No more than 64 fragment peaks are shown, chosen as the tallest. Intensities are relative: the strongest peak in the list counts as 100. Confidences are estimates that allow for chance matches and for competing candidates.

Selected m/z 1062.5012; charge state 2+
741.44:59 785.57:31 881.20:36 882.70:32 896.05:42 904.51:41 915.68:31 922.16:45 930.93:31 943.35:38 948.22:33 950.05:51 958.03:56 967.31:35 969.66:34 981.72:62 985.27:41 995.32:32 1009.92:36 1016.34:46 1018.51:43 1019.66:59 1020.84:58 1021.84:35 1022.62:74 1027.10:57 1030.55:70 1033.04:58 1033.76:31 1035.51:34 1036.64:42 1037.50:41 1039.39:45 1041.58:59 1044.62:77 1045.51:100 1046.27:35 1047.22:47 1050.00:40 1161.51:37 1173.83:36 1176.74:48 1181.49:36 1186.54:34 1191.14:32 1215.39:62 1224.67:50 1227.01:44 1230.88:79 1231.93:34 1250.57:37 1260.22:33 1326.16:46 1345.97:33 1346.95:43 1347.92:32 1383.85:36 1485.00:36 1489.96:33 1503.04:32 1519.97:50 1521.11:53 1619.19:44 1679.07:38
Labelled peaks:
mz,ion
741.44,y(7)
904.51,y(8)
1019.66,y(9)
1173.83,y(11)
1230.88,y(12)
1345.97,y(13)
1519.97,y(15)
1383.85,b(14)
1679.07,b(17)
1231.93,y(12) isotope
1521.11,y(15) isotope
Assignment: DGYAVVSSDGPGDYPVVAEAR
Confidence: highly likely, 90%
Modifications: none | Calculated monoisotopic mass: 2122.9807 Da | Precursor error: +3.4 ppm | Neutral mass: 2122.988 Da | Residues the ladder does not order: D1-V6, P11-G12, P15-V17, A18-R21

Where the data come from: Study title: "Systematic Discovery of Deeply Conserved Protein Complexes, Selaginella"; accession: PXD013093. Sample species: Selaginella moellendorffii. Recorded for this sample: run type: fraction series; material: green tissue; extract: native protein extract, size exclusion chromatography; fraction: SEC fraction 05. Proteins were proteolysed with trypsin. Mass spectrometer used: Orbitrap Fusion Lumos. Fragment tolerance: 0.5 m/z.